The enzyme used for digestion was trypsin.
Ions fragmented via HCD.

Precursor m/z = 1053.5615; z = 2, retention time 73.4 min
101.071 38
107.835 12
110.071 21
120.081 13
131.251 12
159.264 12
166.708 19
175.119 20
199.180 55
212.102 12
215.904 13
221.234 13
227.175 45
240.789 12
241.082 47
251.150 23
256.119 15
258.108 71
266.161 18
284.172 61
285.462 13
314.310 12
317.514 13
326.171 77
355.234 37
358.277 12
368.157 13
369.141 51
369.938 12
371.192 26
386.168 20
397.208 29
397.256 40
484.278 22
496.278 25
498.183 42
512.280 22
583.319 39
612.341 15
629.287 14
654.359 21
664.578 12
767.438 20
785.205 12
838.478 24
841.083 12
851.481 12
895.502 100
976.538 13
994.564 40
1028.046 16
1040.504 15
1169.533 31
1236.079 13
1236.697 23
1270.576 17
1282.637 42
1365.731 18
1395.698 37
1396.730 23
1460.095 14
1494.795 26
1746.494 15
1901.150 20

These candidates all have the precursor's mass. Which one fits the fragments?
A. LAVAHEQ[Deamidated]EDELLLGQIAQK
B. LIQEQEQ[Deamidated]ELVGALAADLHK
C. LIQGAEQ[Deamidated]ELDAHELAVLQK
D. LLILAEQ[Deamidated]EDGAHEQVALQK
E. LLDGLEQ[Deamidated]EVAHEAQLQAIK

(B)

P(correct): 99%
Peak annotations: 101.071 = imm Q | 110.071 = imm H | 199.180 = a2 | 227.175 = b2 | 258.108 = internal AAD | 266.161 = y2-H2O | 284.172 = y2 | 355.234 = b3 | 368.157 = internal QEQ-H2O | 371.192 = internal IQE | 386.168 = internal QEQ | 397.256 = y3 | 484.278 = b4 | 512.280 = y4 | 583.319 = y5 | 612.341 = b5 | 654.359 = y6 | 767.438 = y7 | 838.478 = y8 | 895.502 = y9 | 994.564 = y10 | 1236.697 = y12 | 1365.731 = y13 | 1494.795 = y14